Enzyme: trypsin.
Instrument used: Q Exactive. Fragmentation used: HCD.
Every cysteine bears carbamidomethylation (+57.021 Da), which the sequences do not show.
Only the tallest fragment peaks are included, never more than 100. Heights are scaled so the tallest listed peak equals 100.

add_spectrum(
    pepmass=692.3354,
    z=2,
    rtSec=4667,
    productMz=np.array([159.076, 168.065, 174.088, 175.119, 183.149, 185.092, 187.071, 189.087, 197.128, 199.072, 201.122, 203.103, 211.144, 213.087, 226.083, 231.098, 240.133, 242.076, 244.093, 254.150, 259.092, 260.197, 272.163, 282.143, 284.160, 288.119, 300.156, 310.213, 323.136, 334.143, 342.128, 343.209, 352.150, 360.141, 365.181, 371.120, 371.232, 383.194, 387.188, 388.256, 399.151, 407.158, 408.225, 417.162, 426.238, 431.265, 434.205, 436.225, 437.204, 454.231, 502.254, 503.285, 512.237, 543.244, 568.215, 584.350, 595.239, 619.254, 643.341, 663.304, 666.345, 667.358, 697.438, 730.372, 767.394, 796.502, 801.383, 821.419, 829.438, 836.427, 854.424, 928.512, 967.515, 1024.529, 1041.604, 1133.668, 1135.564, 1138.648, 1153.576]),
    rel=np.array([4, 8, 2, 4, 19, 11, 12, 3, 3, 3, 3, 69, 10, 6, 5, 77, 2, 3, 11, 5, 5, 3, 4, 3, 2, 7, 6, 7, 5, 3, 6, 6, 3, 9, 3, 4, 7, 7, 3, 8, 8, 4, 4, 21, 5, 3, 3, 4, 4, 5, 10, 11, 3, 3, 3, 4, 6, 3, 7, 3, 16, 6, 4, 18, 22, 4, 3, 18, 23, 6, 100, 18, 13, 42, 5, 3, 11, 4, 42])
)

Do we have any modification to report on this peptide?
The answer is no.

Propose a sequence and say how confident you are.
TEEGISTYDQLK
Assignment confidence: secure

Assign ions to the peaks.
260.20 [y_2] | 388.26 [y_3] | 503.29 [y_4] | 666.35 [y_5] | 767.39 [y_6] | 854.42 [y_7] | 967.52 [y_8] | 1024.53 [y_9] | 1153.58 [y_10] | 231.10 [b_2] | 360.14 [b_3] | 417.16 [b_4] | 371.23 [y_3-NH3] | 1135.56 [y_10-H2O] | 213.09 [b_2-H2O] | 342.13 [b_3-H2O] | 399.15 [b_4-H2O] | 512.24 [b_5-H2O] | 203.10 [a_2] | 159.08 [EG-CO internal] | 187.07 [EG internal] | 189.09 [ST internal] | 201.12 [IS internal] | 244.09 [DQ internal] | 259.09 [EE internal] | 282.14 [EGI-H2O internal] | 300.16 [EGI internal] | 352.15 [STY internal] | 387.19 [EGIS internal] | 407.16 [YDQ internal]

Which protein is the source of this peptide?
Uncharacterized protein aq_1369 (aq_1369, O67381), residues 148 to 159.

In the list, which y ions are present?
y2, y3, y4, y5, y6, y7, y8, y9 and y10.

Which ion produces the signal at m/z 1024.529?
m/z 1024.529 is identified as y_9, representing the last 9 residues (GISTYDQLK), charge 1+.

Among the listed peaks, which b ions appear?
b2, b3 and b4.